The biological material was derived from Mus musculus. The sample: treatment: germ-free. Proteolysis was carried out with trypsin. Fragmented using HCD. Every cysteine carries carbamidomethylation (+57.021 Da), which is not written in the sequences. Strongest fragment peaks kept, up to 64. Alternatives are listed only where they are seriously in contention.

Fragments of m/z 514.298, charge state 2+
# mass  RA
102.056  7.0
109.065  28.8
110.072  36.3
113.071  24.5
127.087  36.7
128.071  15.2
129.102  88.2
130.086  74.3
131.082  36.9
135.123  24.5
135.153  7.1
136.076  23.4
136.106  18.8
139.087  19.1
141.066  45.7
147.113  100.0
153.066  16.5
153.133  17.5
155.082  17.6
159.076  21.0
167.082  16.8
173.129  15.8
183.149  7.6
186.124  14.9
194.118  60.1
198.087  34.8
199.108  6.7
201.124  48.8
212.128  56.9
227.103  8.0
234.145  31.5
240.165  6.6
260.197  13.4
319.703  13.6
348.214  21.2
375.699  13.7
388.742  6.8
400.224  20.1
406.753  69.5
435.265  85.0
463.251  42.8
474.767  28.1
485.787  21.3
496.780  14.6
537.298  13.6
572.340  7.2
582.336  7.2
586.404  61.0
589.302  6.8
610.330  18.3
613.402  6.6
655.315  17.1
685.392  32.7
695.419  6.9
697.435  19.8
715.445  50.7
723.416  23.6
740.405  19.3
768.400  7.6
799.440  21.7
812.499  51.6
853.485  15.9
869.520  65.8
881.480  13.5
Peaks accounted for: {"immonium E": 102.056, "int GP-CO": 127.087, "y1-H2O": 129.102, "y1-NH3": 130.086, "a2": 131.082, "b2-H2O": 141.066, "y1": 147.113, "int GP": 155.082, "b2": 159.076, "b3-H2O": 198.087, "int PE-CO": 199.108, "int PE": 227.103, "y2": 260.197, "b8-H2O++": 375.699, "y7++": 406.753, "y8++": 435.265, "y9++": 485.787, "y5": 586.404, "b7": 655.315, "y6-H2O": 697.435, "y6": 715.445, "a8": 740.405, "b8": 768.400, "y7": 812.499, "a9": 853.485, "y8": 869.520, "b9": 881.480}
Possible peptides: {"GTGPEGRIIK": "99%"}
Modified residues: none | Monoisotopic mass: 1026.5822 Da | Protein match: Dihydrolipoyllysine-residue acetyltransferase component of pyruvate dehydrogenase complex, mitochondrial (Dlat, Q8BMF4) | Species: Mus musculus | Measured neutral mass: 1026.581 Da